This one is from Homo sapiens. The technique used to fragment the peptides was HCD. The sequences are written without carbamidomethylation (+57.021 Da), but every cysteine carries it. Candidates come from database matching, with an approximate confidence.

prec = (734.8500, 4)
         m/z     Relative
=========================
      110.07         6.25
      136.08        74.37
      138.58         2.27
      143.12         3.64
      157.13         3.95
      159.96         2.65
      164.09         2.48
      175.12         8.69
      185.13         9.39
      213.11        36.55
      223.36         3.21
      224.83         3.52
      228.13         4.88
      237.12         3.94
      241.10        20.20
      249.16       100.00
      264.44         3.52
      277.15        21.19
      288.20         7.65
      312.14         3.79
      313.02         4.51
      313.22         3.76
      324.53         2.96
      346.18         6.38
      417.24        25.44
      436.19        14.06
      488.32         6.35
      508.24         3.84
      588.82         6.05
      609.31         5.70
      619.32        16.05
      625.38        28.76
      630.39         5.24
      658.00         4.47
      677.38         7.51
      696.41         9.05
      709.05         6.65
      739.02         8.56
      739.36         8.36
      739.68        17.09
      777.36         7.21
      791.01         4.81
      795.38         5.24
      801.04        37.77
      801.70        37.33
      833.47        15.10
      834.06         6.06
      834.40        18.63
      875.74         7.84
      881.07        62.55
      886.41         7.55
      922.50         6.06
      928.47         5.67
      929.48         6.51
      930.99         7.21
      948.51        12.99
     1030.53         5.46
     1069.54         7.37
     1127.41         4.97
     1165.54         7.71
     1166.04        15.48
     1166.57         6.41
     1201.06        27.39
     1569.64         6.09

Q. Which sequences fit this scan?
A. YICVADEDDYRDFVNLDHAHSLLR
Conf.: probable
Not ruled out: none in contention

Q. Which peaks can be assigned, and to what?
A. y1 175.12, y2 288.20, y4 488.32, y5 625.38, y6 696.41, y7 833.47, y7++ 417.24, y8 948.51, y15++ 928.47, y15+++ 619.32, y18+++ 739.02, y19++ 1165.54, y19+++ 777.36, y20++ 1201.06, y20+++ 801.04, y21+++ 834.06, b2 277.15, a2 249.16, internal NL 228.13, imm. H 110.07, imm. Y 136.08, y19++ M+1 1166.04

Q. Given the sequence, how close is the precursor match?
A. Compared with the calculated m/z (734.8463), the error amounts to +5.1 ppm.

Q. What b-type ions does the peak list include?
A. b2.

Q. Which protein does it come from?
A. Programmed cell death protein 2-like (PDCD2L, Q9BRP1), residues 189 to 212.

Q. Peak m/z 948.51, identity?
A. The ion y8 gives the peak at m/z 948.51; it corresponds to the last 8 residues (DHAHSLLR), charge 1+.